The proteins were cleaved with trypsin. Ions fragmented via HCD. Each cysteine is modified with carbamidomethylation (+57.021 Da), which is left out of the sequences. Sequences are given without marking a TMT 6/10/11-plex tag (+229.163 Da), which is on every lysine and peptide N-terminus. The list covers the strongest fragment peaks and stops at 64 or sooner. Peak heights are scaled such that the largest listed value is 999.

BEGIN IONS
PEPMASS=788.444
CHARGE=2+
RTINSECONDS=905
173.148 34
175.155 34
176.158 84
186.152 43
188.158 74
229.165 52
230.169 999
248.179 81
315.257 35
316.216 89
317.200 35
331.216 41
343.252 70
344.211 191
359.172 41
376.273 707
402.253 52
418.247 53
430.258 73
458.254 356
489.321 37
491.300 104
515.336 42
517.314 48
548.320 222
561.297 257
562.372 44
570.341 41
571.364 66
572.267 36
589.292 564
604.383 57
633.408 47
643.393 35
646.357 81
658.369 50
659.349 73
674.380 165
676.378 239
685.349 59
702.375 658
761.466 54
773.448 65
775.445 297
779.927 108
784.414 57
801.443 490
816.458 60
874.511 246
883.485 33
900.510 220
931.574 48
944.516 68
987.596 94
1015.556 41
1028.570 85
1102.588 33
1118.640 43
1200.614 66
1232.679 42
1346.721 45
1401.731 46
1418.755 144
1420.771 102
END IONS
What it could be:
* NNMIVVQGDK (confidence 99%)
PTMs: only the fixed ones
Elemental formula: C62[13C]8H120N16[15N]2O20S
Calculated mass: 1574.8856 Da
Bonds covered: 9 of 9
Neutral mass: 1574.873 Da
What each peak is:
376.273 y1
491.300 y2
548.320 y3
676.378 y4
775.445 y5
874.511 y6
987.596 y7
1118.640 y8
1232.679 y9
344.211 b1
458.254 b2
589.292 b3
702.375 b4
801.443 b5
900.510 b6
1028.570 b7
1200.614 b9
658.369 y4-H2O
659.349 y4-NH3
572.267 b3-NH3
685.349 b4-NH3
784.414 b5-NH3
883.485 b6-NH3
316.216 a1
430.258 a2
561.297 a3
674.380 a4
773.448 a5
779.927 prec-NH3++
359.172 internal NMI
230.169 whole tag